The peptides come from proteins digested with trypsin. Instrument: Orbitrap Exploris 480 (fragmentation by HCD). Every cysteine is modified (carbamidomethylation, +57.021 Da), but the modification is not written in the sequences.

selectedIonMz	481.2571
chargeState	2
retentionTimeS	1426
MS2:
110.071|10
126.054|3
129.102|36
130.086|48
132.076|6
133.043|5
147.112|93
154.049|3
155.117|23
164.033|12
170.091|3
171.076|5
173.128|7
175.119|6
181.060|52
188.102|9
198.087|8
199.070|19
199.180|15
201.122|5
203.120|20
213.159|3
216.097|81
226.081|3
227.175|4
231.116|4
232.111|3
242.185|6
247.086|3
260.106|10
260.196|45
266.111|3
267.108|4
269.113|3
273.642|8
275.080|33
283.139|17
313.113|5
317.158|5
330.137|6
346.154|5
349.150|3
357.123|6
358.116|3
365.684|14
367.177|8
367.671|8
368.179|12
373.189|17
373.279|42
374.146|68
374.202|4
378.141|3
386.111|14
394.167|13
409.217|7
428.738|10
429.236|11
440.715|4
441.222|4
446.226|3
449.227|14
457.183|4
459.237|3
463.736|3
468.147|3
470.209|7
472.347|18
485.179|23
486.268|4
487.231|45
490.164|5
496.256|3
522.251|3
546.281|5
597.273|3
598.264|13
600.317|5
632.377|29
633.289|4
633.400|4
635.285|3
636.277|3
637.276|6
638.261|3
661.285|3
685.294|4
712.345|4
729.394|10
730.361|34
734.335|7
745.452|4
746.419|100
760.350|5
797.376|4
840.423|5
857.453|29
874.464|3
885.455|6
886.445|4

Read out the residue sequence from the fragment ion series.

Neutral mass 960.500 Da (precursor m/z 481.2571, 2+).

Reading from the C-terminal end, the y series starts at water plus a proton (19.018):
y1 147.112: +128.094 = K
y2 260.196: +113.084 = L/I
y3 373.279: +113.083 = L/I
y4 472.347: +99.068 = V
y5 632.377: +160.030 = C(+57.02)
y6 746.419: +114.042 = N
Remaining mass between the last y ion and MH+: 215.09 = a gap that may be N + T, or Q + S (this step gives no order)

With a proton (1.007) as the starting point, the b ladder from the N-terminus reads:
b2 216.097: +215.090 = a gap that may be N + T, or Q + S (this step gives no order)
b3 330.137: +114.040 = N
b4 490.164: +160.027 = C(+57.02)

From these steps alone: {215.090}NCVLLK. Mass does not tell L from I, so L stands for either.

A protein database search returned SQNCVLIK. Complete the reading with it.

SQ weighs 215.091, for the gap of 215.090.
Peptide mass: 960.506 Da (calculated).

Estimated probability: 99%
Ions assigned: y1-H2O at 129.10, y1-NH3 at 130.09, immonium C(cam) at 133.04, y1 at 147.11, a2 at 188.10, b2-H2O at 198.09, b2-NH3 at 199.07, int(LI-CO) at 199.18, int(VL) at 213.16, b2 at 216.10, int(LI) at 227.18, int(CV-CO) at 232.11, y2-H2O at 242.19, int(NC-CO) at 247.09, int(CV) at 260.11, y2 at 260.20, int(NC) at 275.08, b3-NH3 at 313.11, b3 at 330.14, int(CVL) at 373.19, y3 at 373.28, int(NCV) at 374.15, y4 at 472.35, int(CVLI) at 486.27, int(NCVL) at 487.23, b4 at 490.16, y5 at 632.38, b6-NH3 at 685.29, y6-NH3 at 729.39, y6 at 746.42, y7-NH3 at 857.45